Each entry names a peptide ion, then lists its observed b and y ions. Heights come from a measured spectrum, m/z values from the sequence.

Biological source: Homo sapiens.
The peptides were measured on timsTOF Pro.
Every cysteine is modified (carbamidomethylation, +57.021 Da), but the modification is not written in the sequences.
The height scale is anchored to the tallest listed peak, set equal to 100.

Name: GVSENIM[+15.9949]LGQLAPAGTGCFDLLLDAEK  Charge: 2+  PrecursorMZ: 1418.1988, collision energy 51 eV
[462.219,43] = y4
[575.304,100] = y5
[688.388,89] = y6
[747.334,79] = b7
[916.499,16] = y8
[1045.498,69] = b10
[1229.620,18] = b12
[1677.815,33] = y16

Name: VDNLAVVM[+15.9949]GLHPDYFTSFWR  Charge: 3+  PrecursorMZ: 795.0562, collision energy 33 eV
[329.146,71] = b3
[442.230,72] = b4
[513.267,30] = b5
[595.299,16] = y4
[678.312,26] = y10++
[689.345,59] = b13++
[763.365,48] = y12++
[843.415,57] = y6
[886.417,100] = y14++
[935.951,13] = y15++
[971.469,85] = y16++
[1006.478,12] = y7
[1028.011,15] = y17++

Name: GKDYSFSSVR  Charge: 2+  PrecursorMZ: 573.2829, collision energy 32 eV
[301.151,58] = b3
[464.214,100] = b4
[595.320,54] = y5
[682.352,80] = y6
[845.415,26] = y7
[960.442,56] = y8

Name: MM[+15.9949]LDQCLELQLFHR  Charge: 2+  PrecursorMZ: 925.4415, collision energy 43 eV
[279.083,68] = b2
[312.178,68] = y2
[392.167,47] = b3
[459.246,56] = y3
[507.194,100] = b4
[572.330,56] = y4
[635.253,20] = b5
[700.389,54] = y5
[795.283,16] = b6
[813.473,42] = y6
[908.367,19] = b7
[942.516,39] = y7
[1037.410,7] = b8
[1055.600,35] = y8
[1215.630,52] = y9
[1343.689,14] = y10
[1458.716,15] = y11
[1571.800,26] = y12

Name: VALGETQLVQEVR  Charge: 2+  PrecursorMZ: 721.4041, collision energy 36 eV
[274.187,69] = y2
[284.197,42] = b3
[341.218,39] = b4
[403.230,55] = y3
[470.261,57] = b5
[531.289,98] = y4
[571.309,49] = b6
[630.357,57] = y5
[699.367,37] = b7
[743.441,100] = y6
[812.451,22] = b8
[871.500,59] = y7
[972.547,8] = y8
[1039.578,24] = b10
[1101.590,38] = y9
[1158.611,46] = y10
[1168.621,17] = b11
[1271.695,19] = y11
[1342.733,22] = y12

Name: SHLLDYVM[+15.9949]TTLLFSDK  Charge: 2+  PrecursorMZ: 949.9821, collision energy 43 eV
[225.098,100] = b2
[338.182,46] = b3
[349.172,38] = y3
[451.266,60] = b4
[496.240,53] = y4
[566.293,34] = b5
[609.324,40] = y5
[722.408,77] = y6
[729.357,18] = b6
[828.425,40] = b7
[1071.539,27] = y9
[1170.608,35] = y10
[1290.640,21] = b11
[1448.698,37] = y12

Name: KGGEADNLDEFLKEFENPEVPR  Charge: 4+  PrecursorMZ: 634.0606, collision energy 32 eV
[243.145,49] = b3
[272.172,36] = y2
[299.171,60] = y5++
[336.651,47] = b7++
[371.240,57] = y3
[372.188,22] = b4
[443.225,11] = b5
[450.707,42] = b9++
[500.283,91] = y4
[515.228,26] = b10++
[558.252,80] = b6
[588.762,31] = b11++
[597.336,100] = y5
[622.817,40] = y10++
[672.295,79] = b7
[679.359,29] = y11++
[711.378,44] = y6
[752.893,38] = y12++
[773.873,30] = b14++
[785.379,22] = b8
[817.415,24] = y13++
[840.421,23] = y7
[847.407,27] = b15++
[874.928,62] = y14++
[900.406,22] = b9
[911.928,11] = b16++
[968.950,5] = b17++
[987.489,17] = y8
[988.492,16] = y16++
[1029.448,12] = b10
[1116.532,20] = y9
[1176.517,28] = b11
[1244.627,11] = y10
[1289.601,6] = b12

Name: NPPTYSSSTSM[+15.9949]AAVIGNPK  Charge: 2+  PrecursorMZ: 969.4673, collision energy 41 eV
[309.156,35] = b3
[358.208,60] = y3
[410.203,47] = b4
[415.230,71] = y4
[528.314,100] = y5
[627.382,32] = y6
[698.420,37] = y7
[747.331,34] = b7
[916.492,34] = y9
[1191.604,32] = y12
[1240.515,66] = b12
[1278.636,53] = y13
[1365.668,66] = y14